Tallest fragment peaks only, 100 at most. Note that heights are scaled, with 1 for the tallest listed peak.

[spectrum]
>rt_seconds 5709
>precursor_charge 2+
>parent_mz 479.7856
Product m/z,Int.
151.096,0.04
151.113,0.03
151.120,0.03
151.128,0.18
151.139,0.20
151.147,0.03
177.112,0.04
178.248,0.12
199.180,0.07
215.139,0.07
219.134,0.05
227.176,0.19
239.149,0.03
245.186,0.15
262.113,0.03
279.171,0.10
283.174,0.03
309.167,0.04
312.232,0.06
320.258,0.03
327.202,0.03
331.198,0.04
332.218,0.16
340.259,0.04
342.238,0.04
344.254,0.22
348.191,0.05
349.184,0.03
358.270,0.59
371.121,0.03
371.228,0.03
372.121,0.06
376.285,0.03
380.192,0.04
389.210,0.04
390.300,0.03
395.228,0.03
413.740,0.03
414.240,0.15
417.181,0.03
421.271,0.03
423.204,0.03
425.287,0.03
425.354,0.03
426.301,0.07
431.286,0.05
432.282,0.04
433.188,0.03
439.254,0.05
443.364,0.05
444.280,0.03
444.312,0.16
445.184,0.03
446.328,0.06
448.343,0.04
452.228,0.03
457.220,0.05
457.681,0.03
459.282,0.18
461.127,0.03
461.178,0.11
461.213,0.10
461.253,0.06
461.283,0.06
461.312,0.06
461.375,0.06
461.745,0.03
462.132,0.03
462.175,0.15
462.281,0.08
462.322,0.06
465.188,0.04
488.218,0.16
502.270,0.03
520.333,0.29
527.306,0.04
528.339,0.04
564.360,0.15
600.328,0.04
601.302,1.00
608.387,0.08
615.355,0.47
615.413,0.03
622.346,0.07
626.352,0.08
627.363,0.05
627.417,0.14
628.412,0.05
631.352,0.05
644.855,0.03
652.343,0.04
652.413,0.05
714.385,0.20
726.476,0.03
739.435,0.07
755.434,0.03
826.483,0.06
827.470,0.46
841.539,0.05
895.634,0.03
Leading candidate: VMDAALLLI, 99%
Formula: C44H79N9O12S; Theoretical neutral mass: 957.5569 Da; Error: -0.3 ppm; Intensity explained: 32%; Cleavages seen: 5 of 8; Measured neutral mass: 957.557 Da; Order not shown by the fragments: V1-A4
Peak annotations:
245.186,y2
358.270,y3
417.181,b4
488.218,b5
601.302,b6
714.385,b7
827.470,b8
227.176,y2-18
340.259,y3-18

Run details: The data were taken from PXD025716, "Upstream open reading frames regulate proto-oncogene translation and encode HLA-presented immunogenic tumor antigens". The origin of the sample is Homo sapiens. Sample conditions: material: CD34-enriched hematopoietic progenitor cells from mobilized blood; clinical group: benign (no hematological malignancy); extract: HLA class I peptides (W6/32 immunoaffinity); method: nano-LC-MS/MS, Orbitrap Fusion Lumos, CID, positive. Proteolytic digestion was not part of the sample preparation. Dissociation method: CID.